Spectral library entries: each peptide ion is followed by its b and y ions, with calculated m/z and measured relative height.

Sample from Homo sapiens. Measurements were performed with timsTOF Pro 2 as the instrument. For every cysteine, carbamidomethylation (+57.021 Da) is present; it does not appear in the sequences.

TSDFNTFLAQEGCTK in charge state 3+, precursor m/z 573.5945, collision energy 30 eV
594.255: 100 y5
722.314: 98 y6
793.351: 82 y7
304.114: 77 b3
666.273: 63 b6
465.213: 58 y4
451.182: 49 b4
809.364: 45 y14²⁺
906.435: 45 y8
813.341: 37 b7

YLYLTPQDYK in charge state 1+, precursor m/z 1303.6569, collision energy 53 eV
650.314: 100 y5
277.155: 45 b2
440.218: 24 b3
654.350: 24 b5
994.488: 23 b8
751.362: 19 y6
864.446: 18 y7
1027.510: 17 y8
1157.551: 17 b9
1140.594: 15 y9
879.461: 6 b7

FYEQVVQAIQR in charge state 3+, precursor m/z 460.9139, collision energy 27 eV
615.357: 100 y5
568.240: 69 b4
714.426: 62 y6
487.299: 62 y4
416.262: 53 y3
311.139: 45 b2
667.309: 44 b5
303.178: 42 y2
440.182: 33 b3
965.473: 29 b8
766.377: 28 b6
813.494: 27 y7

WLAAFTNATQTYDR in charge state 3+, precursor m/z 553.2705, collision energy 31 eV
682.315: 100 y5
783.363: 48 y6
976.489: 39 b9
371.208: 39 b3
644.302: 25 y11²⁺

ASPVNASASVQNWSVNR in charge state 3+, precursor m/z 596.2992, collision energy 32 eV
475.262: 100 y4
627.310: 57 b7
388.230: 47 y3
661.342: 46 y5
903.443: 46 y7
775.385: 45 y6
1089.544: 41 y9
388.196: 40 y6²⁺
452.225: 39 y7²⁺
469.241: 25 b5
540.278: 23 b6
1318.650: 20 y12
1126.549: 19 b12
785.379: 18 b9
1002.512: 9 y8

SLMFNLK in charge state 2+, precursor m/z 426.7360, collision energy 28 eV
652.349: 100 y5
521.308: 75 y4
374.240: 34 y3
765.433: 26 y6
260.197: 22 y2

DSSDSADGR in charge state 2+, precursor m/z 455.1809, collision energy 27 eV
707.295: 100 y7
203.066: 88 b2
505.237: 85 y5
290.098: 78 b3
418.204: 54 y4
620.263: 54 y6
405.125: 33 b4

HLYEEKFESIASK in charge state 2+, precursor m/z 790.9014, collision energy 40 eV
418.266: 100 y4
305.182: 93 y3
251.150: 81 b2
672.299: 71 b5
909.504: 61 y8
781.409: 61 y7
505.298: 56 y5
543.256: 42 b4

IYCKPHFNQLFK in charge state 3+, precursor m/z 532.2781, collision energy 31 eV
741.372: 100 y11²⁺
437.185: 93 b3
659.840: 84 y10²⁺
579.825: 78 y9²⁺
651.327: 75 b10²⁺
515.777: 71 y8²⁺
796.435: 69 y6
594.785: 68 b9²⁺
724.861: 65 b11²⁺
277.155: 63 b2
1188.562: 55 b9
649.367: 39 y5
1060.503: 39 b8
1030.547: 39 y8
535.324: 32 y4
407.265: 29 y3
933.494: 22 y7
467.251: 11 y7²⁺

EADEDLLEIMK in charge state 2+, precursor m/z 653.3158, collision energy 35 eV
520.280: 100 y4
861.475: 94 y7
746.448: 81 y6
1105.545: 62 y9
633.364: 60 y5
1028.478: 52 b9
391.237: 44 y3
915.394: 41 b8
445.157: 40 b4
673.268: 38 b6
1176.582: 34 y10
560.183: 26 b5
990.518: 25 y8